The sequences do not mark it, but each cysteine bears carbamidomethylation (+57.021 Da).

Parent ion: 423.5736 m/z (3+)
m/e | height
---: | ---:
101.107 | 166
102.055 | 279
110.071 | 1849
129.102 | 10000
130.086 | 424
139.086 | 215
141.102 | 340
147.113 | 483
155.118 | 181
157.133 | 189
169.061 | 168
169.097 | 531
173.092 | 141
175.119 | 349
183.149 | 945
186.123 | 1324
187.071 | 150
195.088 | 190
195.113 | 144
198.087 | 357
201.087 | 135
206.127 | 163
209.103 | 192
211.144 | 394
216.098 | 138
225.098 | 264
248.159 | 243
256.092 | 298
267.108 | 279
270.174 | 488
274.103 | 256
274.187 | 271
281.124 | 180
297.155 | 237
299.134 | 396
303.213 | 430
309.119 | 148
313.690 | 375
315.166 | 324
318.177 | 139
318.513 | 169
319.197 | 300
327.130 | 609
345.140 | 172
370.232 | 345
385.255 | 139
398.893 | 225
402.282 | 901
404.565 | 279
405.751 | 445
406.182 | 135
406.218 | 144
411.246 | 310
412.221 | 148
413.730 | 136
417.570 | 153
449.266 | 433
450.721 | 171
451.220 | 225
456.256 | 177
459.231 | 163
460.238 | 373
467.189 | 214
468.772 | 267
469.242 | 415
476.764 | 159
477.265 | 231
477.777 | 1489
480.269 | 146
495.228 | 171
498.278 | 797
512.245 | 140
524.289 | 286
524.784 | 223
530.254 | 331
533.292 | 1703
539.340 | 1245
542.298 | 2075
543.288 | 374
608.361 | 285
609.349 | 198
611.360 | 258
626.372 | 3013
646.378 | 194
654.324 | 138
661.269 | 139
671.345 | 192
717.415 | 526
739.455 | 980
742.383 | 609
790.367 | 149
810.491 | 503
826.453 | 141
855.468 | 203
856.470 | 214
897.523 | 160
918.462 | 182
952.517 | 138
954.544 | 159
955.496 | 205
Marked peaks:
- 147.113: y1
- 303.213: y2
- 402.282: y3
- 539.340: y4
- 270.174: y4++
- 626.372: y5
- 313.690: y5++
- 739.455: y6
- 370.232: y6++
- 810.491: y7
- 405.751: y7++
- 897.523: y8
- 449.266: y8++
- 954.544: y9
- 477.777: y9++
- 542.298: y10++
- 404.565: y11+++
- 186.123: b2
- 315.166: b3
- 530.254: b6
- 129.102: y1-H2O
- 130.086: y1-NH3
- 385.255: y3-NH3
- 608.361: y5-H2O
- 609.349: y5-NH3
- 468.772: y9-H2O++
- 533.292: y10-H2O++
- 169.097: b2-NH3
- 297.155: b3-H2O
- 512.245: b6-H2O
- 417.570: p-H2O+++
- 169.061: internal EG-H2O
- 187.071: internal EG
- 198.087: internal GSA-H2O
- 216.098: internal GSA
- 225.098: internal SH
- 256.092: internal EGS-H2O
- 274.103: internal EGS
- 345.140: internal EGSA
- 480.269: internal SHVR
- 101.107: Imm-K
- 102.055: Imm-E
- 110.071: Imm-H
Interpretation: GKEGSALSHVRK (prob. 99%)
Modified residues: none
Formula: C53H93N19O17
Precursor error: -0.6 ppm
Cleavages seen: 11 of 11
Source protein: Protein LSM12 (LSM12, Q3MHD2)
Residues: 153-164
Neutral mass: 1267.699 Da
Order not shown by the fragments: none
Likely co-fragmented peptide: KKGHHEAEIKPLAQSHATK, charge 5, m/z 422.84; its peaks: y2 248.159, y3 319.197, y4 456.256, y5 543.288, y6 671.345, y7 742.383, y8 855.468, y9 952.517

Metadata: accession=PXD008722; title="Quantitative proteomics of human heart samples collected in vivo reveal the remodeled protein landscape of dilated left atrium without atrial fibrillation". The sample material stems from Homo sapiens. Experimental condition: material: right atrium biopsy; clinical group: mitral valve regurgitation; fraction: 11. Peptides were produced with trypsin as the protease. Instrument used: Q Exactive. Fragmentation used: HCD.